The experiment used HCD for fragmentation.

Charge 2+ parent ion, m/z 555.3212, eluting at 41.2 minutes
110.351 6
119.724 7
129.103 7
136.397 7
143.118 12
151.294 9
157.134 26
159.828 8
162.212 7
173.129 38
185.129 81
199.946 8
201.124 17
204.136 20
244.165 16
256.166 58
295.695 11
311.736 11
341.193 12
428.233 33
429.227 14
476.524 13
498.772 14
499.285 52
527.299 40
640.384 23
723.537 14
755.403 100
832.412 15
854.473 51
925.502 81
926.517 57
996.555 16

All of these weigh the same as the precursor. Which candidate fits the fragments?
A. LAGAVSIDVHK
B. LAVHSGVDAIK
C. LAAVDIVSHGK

Candidate C. Tally of matched b and y ions: 5 for A, 4 for B and 12 for C.

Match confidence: very high
Explained peaks: y7 = 755.403, y9 = 925.502, b2 = 185.129, b3 = 256.166, y8 = 854.473, y5 = 527.299, y4 = 428.233, a2 = 157.134, y6 = 640.384, y2 = 204.136, y10 = 996.555, y10^2 = 498.772, y3 = 341.193, y1-18 = 129.103